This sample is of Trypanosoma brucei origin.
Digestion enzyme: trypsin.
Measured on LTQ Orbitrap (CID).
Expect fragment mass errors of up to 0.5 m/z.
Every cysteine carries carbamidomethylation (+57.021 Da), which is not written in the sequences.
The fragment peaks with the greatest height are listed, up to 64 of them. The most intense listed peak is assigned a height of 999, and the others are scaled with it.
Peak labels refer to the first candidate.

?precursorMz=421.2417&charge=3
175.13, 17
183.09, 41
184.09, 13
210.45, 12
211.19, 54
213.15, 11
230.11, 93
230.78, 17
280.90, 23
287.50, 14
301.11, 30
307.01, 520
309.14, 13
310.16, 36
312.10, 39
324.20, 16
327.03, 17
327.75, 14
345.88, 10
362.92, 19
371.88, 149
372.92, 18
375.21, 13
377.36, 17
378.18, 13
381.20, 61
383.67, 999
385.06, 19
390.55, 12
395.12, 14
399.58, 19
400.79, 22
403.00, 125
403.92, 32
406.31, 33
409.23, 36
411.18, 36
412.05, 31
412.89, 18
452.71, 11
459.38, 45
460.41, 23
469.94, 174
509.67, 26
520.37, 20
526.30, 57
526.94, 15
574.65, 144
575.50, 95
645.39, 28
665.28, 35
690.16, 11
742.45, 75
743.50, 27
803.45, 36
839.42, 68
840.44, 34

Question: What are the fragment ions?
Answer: {"y2 +HR": 312.10, "y3 +F": 459.38, "y3^2": 230.11, "y5 +AD": 645.39, "y6 +P": 742.45, "y6^2": 371.88, "y7 +P": 839.42, "y8^2 +V": 469.94, "y9^2 +I": 526.30, "y10^3 +P": 383.67, "b2 +LP": 211.19, "b8": 803.45, "a2": 183.09, "y10^2 or y4": 574.65, "y6 iso1": 743.50, "y7 iso1": 840.44}

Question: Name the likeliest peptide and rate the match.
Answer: LPIVPPADFHR, probability 99%

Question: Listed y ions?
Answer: y2, y3, y5, y6, y7, y8, y9 and y10.

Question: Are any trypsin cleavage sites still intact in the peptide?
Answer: No.

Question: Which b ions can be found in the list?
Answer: b2 and b8.